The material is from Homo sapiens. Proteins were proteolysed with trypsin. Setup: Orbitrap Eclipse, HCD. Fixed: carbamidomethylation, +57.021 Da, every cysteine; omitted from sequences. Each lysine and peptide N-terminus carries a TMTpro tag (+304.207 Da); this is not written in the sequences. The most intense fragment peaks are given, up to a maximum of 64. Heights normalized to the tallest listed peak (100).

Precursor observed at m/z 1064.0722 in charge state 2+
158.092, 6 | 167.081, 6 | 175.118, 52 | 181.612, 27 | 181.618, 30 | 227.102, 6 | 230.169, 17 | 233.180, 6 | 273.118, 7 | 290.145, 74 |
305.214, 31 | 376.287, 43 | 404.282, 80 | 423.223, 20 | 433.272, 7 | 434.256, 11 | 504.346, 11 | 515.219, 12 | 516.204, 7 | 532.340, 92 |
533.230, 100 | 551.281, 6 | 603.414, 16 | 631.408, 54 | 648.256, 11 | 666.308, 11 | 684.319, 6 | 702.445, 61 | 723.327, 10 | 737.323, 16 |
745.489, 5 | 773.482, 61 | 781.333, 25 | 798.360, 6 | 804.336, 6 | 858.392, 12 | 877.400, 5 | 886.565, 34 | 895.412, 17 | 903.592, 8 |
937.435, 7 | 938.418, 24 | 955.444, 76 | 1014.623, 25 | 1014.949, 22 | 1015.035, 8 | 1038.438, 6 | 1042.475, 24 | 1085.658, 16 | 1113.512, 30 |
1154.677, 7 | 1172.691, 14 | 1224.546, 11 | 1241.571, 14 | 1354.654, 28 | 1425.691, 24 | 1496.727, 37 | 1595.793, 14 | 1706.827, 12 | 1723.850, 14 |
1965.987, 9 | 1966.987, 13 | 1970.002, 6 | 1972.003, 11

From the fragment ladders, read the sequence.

Precursor: m/z 1064.0722; charge: 2+; neutral mass: 2126.130 Da.

y-ion ladder, read starting at the C-terminus, from H2O plus a proton (19.018):
y1 175.118: +156.100 = R
y2 290.145: +115.027 = D
y4 533.230: +243.085 = maybe D + Q, or E + N, or G + W; order not shown
y5 648.256: +115.026 = D
y7 858.392: +210.136 = maybe L/I + P; order not shown
y8 955.444: +97.052 = P
y9 1042.475: +87.031 = S
y10 1113.512: +71.037 = A
y11 1241.571: +128.059 = Q
y12 1354.654: +113.083 = L/I
y13 1425.691: +71.037 = A
y14 1496.727: +71.036 = A
y15 1595.793: +99.066 = V
y16 1723.850: +128.057 = Q
Gap between the last y ion and the whole peptide (MH+): 403.29 = V with the terminal +304.21

b series | from N-terminus | start H+ (1.007):
b1 404.282: +403.275 = V with the terminal +304.21
b2 532.340: +128.058 = Q
b3 631.408: +99.068 = V
b4 702.445: +71.037 = A
b5 773.482: +71.037 = A
b6 886.565: +113.083 = L/I
b7 1014.623: +128.058 = Q
b8 1085.658: +71.035 = A
b9 1172.691: +87.033 = S

The steps fix VQVAALQASP[210.136]D[243.085]DR, where a mass stands for residues that they leave open. I and L are not distinguished.

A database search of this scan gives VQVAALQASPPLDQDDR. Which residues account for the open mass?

210.136: PL, 210.137 by calculation
243.085: QD, 243.086 by calculation
Whole peptide: calculated 2126.129 Da, measured 2126.130.

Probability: 99%
Interpreted peaks: 533.230 [y4]; 532.340 [b2]; 404.282 [b1]; 955.444 [y8]; 290.145 [y2]; 773.482 [b5]; 702.445 [b4]; 631.408 [b3]; 175.118 [y1]; 376.287 [a1]; 1496.727 [y14]; 886.565 [b6]; 305.214 [cleaved tag]; 1113.512 [y10]; 1354.654 [y12]; 1014.623 [b7]; 1042.475 [y9]; 938.418 [y8-NH3]; 1425.691 [y13]; 423.223 [internal PPLD]; 603.414 [a3]; 1085.658 [b8]; 1723.850 [y16]; 1172.691 [b9]; 1241.571 [y11]; 1595.793 [y15]; 858.392 [y7]; 515.219 [y4-H2O]; 1706.827 [y16-NH3]; 1224.546 [y11-NH3]; 504.346 [a2]; 648.256 [y5]; 666.308 [internal PPLDQD]; 516.204 [y4-NH3]; 273.118 [y2-NH3]; 1154.677 [b9-H2O]; 937.435 [y8-H2O]; 551.281 [internal PPLDQ]; 158.092 [y1-NH3]; 745.489 [a5]